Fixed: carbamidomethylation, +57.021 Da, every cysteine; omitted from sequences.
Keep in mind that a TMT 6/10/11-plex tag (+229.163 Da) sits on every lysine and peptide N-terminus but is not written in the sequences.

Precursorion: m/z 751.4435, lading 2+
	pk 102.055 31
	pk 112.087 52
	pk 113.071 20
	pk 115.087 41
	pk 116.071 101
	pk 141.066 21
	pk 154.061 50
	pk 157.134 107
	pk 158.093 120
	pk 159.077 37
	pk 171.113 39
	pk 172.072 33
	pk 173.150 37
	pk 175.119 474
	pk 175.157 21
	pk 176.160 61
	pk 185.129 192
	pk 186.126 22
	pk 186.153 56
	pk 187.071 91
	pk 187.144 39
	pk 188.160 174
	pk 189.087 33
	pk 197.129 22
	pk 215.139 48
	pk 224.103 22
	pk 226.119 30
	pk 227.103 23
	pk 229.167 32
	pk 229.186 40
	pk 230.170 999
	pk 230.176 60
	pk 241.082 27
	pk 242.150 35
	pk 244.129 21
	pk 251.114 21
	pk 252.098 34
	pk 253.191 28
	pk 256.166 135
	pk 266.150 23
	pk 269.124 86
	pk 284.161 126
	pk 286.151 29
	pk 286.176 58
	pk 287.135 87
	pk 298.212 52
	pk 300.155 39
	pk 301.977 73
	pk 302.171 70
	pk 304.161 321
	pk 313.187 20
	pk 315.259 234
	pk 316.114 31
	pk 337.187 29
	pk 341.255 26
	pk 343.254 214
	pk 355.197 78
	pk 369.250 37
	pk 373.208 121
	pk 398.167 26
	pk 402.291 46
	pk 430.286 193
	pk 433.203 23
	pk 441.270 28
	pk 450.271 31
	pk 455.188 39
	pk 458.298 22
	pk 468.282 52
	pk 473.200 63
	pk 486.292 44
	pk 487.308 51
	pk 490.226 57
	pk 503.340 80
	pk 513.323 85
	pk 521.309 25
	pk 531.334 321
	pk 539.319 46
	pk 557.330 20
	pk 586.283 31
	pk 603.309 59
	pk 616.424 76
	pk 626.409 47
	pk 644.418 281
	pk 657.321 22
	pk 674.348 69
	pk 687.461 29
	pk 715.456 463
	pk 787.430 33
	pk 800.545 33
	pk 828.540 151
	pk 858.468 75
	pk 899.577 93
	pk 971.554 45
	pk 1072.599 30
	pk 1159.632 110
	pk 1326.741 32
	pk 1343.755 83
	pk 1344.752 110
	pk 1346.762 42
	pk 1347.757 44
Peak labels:
- 175.119: y1 +R
- 304.161: y2 +E
- 433.203: y3 +E
- 490.226: y4 +G
- 603.309: y5 +L
- 674.348: y6 +A
- 787.430: y7 +L
- 858.468: y8 +A
- 971.554: y9 +I
- 1072.599: y10 +T
- 1159.632: y11 +S
- 343.254: b1 +L
- 430.286: b2 +S
- 531.334: b3 +T
- 644.418: b4 +I
- 715.456: b5 +A
- 828.540: b6 +L
- 899.577: b7 +A
- 158.093: y1-NH3
- 286.151: y2-H2O
- 287.135: y2-NH3
- 473.200: y4-NH3
- 586.283: y5-NH3
- 657.321: y6-NH3
- 513.323: b3-H2O
- 626.409: b4-H2O
- 315.259: a1
- 402.291: a2
- 503.340: a3
- 616.424: a4
- 687.461: a5
- 800.545: a6
- 157.134: internal IA-CO
- 159.077: internal GE-CO
- 171.113: internal LG
- 185.129: internal IA
- 187.071: internal GE
- 187.144: internal TI-CO
- 189.087: internal ST
- 197.129: internal TI-H2O
- 215.139: internal TI
- 242.150: internal ALG
- 256.166: internal ALA
- 284.161: internal STI-H2O
- 286.176: internal TIA
- 298.212: internal IAL
- 300.155: internal LGE
- 302.171: internal STI
- 316.114: internal GEE
- 369.250: internal IALA
- 373.208: internal STIA
- 102.055: E immonium
- 112.087: R-NH3 immonium
- 230.170: intact tag
Hits:
1. LSTIALALGEER (firm, 99%)
Modified residues: only the fixed ones | Formula: C63[13C]4H117N16[15N]O21 | Bonds covered: 11 of 11 | Protein: Serine/threonine-protein phosphatase PP2A 65 kDa regulatory subunit (Pp2A-29B, P36179) | Protein positions: 37-48

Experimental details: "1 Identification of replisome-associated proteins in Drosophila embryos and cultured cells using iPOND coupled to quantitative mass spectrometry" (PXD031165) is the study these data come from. organism=Drosophila melanogaster. EdU pulse (about 10 min) or thymidine chase (30 min), formaldehyde fixation, click biotinylation, streptavidin capture; trypsin digestion, TMT10plex labelling, MudPIT LC-MS/MS on Exploris 480 (embryos) or Q Exactive HF (S2 cells), Proteome Discoverer search results. Sample conditions: material: whole embryos; time: 3-5 h after egg laying (post-MZT); extract: iPOND streptavidin pull-down of EdU-labelled nascent chromatin; multiplexed conditions: EdU pulse and thymidine chase replicates. The protease here was trypsin. The experiment used HCD for fragmentation.